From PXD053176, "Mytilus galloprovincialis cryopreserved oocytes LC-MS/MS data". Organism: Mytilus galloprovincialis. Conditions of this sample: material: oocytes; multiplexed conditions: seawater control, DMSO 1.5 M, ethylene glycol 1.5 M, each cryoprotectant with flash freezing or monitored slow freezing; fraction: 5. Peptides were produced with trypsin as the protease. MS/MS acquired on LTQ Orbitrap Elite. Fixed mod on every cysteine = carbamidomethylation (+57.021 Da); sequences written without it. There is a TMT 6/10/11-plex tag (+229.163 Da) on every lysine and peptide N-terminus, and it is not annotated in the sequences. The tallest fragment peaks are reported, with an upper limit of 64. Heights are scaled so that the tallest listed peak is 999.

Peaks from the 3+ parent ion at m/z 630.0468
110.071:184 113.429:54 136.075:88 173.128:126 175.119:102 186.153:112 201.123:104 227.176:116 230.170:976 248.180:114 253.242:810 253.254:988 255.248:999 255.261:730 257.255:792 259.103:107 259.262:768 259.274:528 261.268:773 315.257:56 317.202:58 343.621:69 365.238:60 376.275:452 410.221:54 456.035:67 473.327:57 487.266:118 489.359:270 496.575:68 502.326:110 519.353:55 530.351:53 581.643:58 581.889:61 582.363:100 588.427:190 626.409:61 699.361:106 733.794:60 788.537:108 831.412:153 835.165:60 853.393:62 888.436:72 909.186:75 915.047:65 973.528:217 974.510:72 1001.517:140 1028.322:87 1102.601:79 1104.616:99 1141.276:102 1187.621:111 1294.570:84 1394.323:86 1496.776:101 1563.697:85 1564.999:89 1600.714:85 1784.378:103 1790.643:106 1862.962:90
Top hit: SRNEDGLVSIVIK
Chance of being right: 90%
Other possibilities: -
Formula: C77[13C]8H148N20[15N]2O25; Calculated monoisotopic mass: 1887.1195 Da; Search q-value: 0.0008; Protein: Nuclear pore complex protein Nup54 (MGAL_10B042612, A0A8B6C2Y8); Organism: Mytilus galloprovincialis; Measured neutral mass: 1887.119 Da; Order not shown by the fragments: R2-D5
Assignments:
230.170: tag ion
317.202: b1
376.275: y1
489.359: y2
588.427: y3
699.361: b4-NH3
788.537: y5
831.412: b5
888.436: b6
973.528: a7
1001.517: b7
1187.621: b9